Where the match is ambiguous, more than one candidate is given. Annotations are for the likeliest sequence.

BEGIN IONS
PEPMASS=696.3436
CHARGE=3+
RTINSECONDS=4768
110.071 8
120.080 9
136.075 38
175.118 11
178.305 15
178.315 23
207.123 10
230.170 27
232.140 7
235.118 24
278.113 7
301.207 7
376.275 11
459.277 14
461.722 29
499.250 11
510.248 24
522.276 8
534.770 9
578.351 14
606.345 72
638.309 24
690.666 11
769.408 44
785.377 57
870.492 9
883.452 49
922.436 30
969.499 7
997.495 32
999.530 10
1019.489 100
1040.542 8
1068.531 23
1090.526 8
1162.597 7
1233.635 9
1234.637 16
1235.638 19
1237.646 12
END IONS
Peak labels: 175.118 -> y(1)+ +R | 232.140 -> y(2)+ +G | 638.309 -> y(5)+ +C(cam)FV | 785.377 -> y(6)+ +F | 922.436 -> y(7)+ +H | 461.722 -> y(7)++ | 1019.489 -> y(8)+ +P | 510.248 -> y(8)++ | 1090.526 -> y(9)+ +A | 301.207 -> b(1)+ +(tmt)-A | 459.277 -> b(3)+ +TG | 606.345 -> b(4)+ +F | 769.408 -> b(5)+ +Y | 883.452 -> b(6)+ +N | 997.495 -> b(7)+ +N | 1068.531 -> b(8)+ +A | 578.351 -> a(4)+ | 969.499 -> a(7)+ | 1040.542 -> a(8)+ | 690.666 -> precursor-NH3+++ | 207.123 -> int. PH-CO | 235.118 -> int. PH | 278.113 -> int. YN | 110.071 -> Imm-H | 120.080 -> Imm-F | 136.075 -> Imm-Y | 230.170 -> tag ion
Potential peptides:
- (tmt)-ATGFYNNAPHFC(cam)FVGR (99%)
Modifications: a TMT 6/10/11-plex tag on the N-terminus and carbamidomethylation on C12
Precursor error: +2.1 ppm
Share of listed intensity explained: 81%
Precursor neutral mass: 2086.009 Da

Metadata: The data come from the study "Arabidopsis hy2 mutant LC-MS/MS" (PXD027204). Source species: Arabidopsis thaliana. Enzyme: trypsin. Fragment spectra were generated by HCD and measured on Orbitrap Fusion Lumos.